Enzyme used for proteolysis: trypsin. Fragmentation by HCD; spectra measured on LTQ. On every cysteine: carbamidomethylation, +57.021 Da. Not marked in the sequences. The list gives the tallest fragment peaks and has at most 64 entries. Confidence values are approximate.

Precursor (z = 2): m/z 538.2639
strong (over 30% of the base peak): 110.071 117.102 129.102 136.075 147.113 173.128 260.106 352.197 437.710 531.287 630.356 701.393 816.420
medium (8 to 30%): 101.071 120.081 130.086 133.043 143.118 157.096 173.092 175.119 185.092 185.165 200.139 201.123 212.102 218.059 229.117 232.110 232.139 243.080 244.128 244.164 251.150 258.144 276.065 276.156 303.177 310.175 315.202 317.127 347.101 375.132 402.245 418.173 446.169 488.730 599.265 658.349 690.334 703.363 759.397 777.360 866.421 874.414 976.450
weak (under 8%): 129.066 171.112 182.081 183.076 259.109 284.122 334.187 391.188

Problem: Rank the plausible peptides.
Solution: VCDAVEVAGR
Est. probability: 0.99

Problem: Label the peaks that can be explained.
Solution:
m/z 133.043: imm. C(cam)
m/z 175.119: y1+
m/z 232.110: a2+
m/z 232.139: y2+
m/z 260.106: b2+
m/z 303.177: y3+
m/z 347.101: int(CDA)
m/z 375.132: b3+
m/z 402.245: y4+
m/z 418.173: a4+
m/z 446.169: b4+
m/z 488.730: y9++
m/z 531.287: y5+
m/z 630.356: y6+
m/z 701.393: y7+
m/z 816.420: y8+
m/z 976.450: y9+

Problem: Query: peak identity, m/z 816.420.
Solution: The peak at m/z 816.420 belongs to y8+, i.e. the last 8 residues (DAVEVAGR), charge 1+.

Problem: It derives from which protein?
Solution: Senescence/dehydration-associated protein At4g35985, chloroplastic (P85, F4JNX2), residues 358 to 367 (not unique: other genes encoding it, 4).

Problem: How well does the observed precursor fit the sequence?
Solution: Theoretical m/z = 538.2637, thus error = +0.4 ppm.

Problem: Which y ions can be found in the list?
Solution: y1, y2, y3, y4, y5, y6, y7, y8 and y9.